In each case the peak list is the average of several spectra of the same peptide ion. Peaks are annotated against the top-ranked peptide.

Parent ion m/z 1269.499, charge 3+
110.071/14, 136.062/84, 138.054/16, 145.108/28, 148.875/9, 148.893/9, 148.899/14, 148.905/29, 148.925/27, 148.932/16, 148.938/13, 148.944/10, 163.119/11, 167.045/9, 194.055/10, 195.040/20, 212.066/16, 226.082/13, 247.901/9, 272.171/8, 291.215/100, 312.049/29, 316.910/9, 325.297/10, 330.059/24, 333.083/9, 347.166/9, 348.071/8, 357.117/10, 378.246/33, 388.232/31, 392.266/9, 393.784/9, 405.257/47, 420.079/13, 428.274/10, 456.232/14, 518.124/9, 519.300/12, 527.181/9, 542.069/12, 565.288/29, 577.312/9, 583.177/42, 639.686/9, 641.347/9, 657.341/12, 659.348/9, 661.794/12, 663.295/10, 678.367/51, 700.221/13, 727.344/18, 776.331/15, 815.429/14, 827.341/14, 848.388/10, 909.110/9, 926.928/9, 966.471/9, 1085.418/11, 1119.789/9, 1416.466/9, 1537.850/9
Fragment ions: y1 +K(itraq4) (291.215); y2 +N (405.257); y3 +C(cam) (565.288); y4 +L (678.367); y5 +H (815.429); y9^2 (661.794); b2 +(itraq4)-SD (347.166); b6 (827.341); y2-NH3 (388.232); a3 (456.232); imm H (110.071); cleaved tag (145.108)
Rank 1: (itraq4)-SDHNNDGDNNNDDNNNDNNNNDDNYHLC(cam)NK(itraq4)
Probability: 90%
Lower-ranked matches: none in contention
Bond coverage: 8 of 29

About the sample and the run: This sample is of Plasmodium falciparum origin. Precursors were fragmented using HCD.